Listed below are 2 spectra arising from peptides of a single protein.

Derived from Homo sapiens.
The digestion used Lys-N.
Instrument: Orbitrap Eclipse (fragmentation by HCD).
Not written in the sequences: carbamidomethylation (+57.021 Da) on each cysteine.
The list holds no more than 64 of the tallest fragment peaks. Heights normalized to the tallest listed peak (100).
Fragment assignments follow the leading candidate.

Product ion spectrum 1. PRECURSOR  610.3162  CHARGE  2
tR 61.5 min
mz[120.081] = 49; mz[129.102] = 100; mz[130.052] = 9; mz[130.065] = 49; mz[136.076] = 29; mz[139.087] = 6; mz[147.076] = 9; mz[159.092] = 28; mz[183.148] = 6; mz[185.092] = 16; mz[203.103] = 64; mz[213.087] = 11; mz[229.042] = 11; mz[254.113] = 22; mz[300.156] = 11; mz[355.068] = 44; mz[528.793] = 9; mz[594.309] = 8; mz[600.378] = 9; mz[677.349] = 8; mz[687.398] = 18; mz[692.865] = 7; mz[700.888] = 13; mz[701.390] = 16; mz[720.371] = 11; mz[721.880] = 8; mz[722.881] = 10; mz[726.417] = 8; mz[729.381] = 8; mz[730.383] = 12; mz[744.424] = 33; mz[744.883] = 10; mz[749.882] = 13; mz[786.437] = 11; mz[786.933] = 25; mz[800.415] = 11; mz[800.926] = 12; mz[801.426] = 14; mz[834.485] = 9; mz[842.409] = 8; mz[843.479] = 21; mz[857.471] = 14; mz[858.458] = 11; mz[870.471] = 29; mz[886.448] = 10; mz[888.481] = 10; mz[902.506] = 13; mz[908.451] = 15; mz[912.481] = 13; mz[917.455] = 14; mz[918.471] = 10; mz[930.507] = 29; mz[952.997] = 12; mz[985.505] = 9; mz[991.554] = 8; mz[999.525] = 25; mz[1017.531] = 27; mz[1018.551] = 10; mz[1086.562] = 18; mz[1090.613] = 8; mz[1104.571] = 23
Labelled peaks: 159.09 immonium W, 185.09 y2-H2O, 203.10 y2, 600.38 b6, 687.40 b7, 726.42 b8-H2O, 744.42 b8, 902.51 a9, 912.48 b9-H2O, 930.51 b9, 999.53 b10-H2O, 1017.53 b10, 1086.56 b11-H2O, 1104.57 b11
ID: KLTGSLSGWSSP
Assignment confidence: very strong, 99%

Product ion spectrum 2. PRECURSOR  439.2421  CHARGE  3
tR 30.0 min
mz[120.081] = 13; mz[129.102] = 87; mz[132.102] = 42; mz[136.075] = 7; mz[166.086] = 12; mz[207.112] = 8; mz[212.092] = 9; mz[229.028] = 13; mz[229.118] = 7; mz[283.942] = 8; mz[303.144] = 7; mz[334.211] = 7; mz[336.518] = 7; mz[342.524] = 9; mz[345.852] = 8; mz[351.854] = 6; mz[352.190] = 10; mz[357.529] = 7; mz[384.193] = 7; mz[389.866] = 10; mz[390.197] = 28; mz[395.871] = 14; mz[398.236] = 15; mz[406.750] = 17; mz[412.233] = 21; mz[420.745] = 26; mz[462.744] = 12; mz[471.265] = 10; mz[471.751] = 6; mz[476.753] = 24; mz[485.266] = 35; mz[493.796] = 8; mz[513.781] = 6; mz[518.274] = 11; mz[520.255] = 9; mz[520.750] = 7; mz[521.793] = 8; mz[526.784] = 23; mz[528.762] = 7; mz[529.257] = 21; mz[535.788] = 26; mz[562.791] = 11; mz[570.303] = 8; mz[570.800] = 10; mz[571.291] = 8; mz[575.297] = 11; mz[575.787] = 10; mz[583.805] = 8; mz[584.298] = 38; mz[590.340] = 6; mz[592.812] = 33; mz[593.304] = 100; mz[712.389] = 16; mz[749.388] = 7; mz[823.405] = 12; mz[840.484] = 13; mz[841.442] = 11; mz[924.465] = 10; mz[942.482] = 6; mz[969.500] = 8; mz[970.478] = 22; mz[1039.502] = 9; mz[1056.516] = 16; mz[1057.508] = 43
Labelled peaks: 120.08 immonium F, 132.10 y1, 229.12 y2-NH3, 412.23 b7-NH3++, 420.75 b7++, 476.75 b8-NH3++, 485.27 b8++, 526.78 b9-H2O++, 535.79 b9++, 583.81 b10-H2O++, 584.30 b10-NH3++, 590.34 b5, 592.81 b10++, 840.48 b7
ID: KSFARIHETNL
Assignment confidence: very strong, 99%

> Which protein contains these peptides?
Aconitate hydratase, mitochondrial (ACO2, Q99798).

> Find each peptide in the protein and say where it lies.
KLTGSLSGWSSP (233-244), KSFARIHETNL (689-699).

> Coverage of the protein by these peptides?
Sequence coverage: 23/780 residues, 3%.